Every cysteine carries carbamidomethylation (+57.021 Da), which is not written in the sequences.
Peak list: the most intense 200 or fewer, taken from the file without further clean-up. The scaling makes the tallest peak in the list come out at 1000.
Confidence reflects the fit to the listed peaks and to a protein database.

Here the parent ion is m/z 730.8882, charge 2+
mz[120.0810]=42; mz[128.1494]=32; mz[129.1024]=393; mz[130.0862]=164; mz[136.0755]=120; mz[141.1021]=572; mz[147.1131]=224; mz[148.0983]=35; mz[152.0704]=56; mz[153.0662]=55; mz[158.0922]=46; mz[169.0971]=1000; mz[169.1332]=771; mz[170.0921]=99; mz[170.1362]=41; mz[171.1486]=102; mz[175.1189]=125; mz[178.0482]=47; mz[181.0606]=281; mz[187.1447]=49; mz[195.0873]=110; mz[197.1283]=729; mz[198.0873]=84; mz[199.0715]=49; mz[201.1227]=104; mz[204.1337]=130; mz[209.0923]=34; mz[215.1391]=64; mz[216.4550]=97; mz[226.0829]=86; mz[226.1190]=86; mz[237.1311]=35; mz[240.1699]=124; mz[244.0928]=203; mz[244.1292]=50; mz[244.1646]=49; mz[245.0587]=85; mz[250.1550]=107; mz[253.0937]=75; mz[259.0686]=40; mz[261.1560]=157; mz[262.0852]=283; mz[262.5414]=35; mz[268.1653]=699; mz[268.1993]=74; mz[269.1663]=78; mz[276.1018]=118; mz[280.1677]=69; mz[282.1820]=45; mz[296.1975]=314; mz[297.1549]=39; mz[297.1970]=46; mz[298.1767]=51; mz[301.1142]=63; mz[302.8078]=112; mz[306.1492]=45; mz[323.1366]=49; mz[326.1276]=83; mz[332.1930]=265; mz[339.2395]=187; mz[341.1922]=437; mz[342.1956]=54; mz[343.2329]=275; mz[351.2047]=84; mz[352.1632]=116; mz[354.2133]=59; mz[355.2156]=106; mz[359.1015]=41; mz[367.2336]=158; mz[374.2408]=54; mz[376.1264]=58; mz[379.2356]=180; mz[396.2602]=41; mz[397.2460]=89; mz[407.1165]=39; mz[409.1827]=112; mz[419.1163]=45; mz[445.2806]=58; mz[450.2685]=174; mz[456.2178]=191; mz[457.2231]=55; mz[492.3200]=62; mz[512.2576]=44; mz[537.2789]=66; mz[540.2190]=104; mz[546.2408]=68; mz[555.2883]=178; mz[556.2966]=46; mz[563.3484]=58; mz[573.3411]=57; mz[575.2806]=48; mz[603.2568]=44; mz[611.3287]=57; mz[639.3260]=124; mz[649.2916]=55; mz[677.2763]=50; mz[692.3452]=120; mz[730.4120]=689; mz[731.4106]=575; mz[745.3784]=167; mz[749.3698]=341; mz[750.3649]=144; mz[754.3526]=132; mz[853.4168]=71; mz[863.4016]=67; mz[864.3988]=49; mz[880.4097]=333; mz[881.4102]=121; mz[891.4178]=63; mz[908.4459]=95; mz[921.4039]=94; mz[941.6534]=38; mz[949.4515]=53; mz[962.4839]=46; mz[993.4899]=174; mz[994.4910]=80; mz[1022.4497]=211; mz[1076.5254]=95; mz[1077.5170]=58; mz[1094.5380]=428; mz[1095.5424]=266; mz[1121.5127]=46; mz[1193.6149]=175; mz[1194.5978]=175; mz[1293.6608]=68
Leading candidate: APVVTIMGHVDHGK - secure
Molecular formula: C64H105N19O18S; Calculated monoisotopic mass: 1459.7606 Da; Precursor mass error: +0.9 ppm; Share of listed intensity explained: 44%; Bonds covered: 12 of 13; Protein match: Translation initiation factor IF-2 (infB, B4F2B9); Position in protein: 417-430; Organism: Proteus mirabilis; Measured neutral mass: 1459.762 Da; Residues whose order the peaks leave open: A1-P2
Interpreted peaks:
y1-H2O 129.1024
y1-NH3 130.0862
a2 141.1021
y1 147.1131
b2 169.0971
y2 204.1337
a3 240.1699
b3-H2O 250.1550
b3 268.1653
b3 isotope 269.1663
internal PVV 296.1975
internal MGH 326.1276
a4 339.2395
y3 341.1922
y3 isotope 342.1956
internal HVD 352.1632
b4 367.2336
internal PVVT 397.2460
internal GHVD 409.1827
b5-H2O 450.2685
y4 456.2178
y4 isotope 457.2231
y5-H2O 537.2789
y5 555.2883
y5 isotope 556.2966
b6-H2O 563.3484
y6 692.3452
y7 749.3698
y8 880.4097
y8 isotope 881.4102
y9 993.4899
y9 isotope 994.4910
y10-H2O 1076.5254
y10 1094.5380
y10 isotope 1095.5424
y11 1193.6149

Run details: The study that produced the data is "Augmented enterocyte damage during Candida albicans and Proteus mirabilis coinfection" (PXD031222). The study covers Candida albicans and Proteus mirabilis HI4320. Experimental condition: strain: HI4320; medium: KBM cell culture medium; treatment: none (unconditioned medium); time: 5 h. For digestion, trypsin was used. These spectra were measured on Q Exactive HF.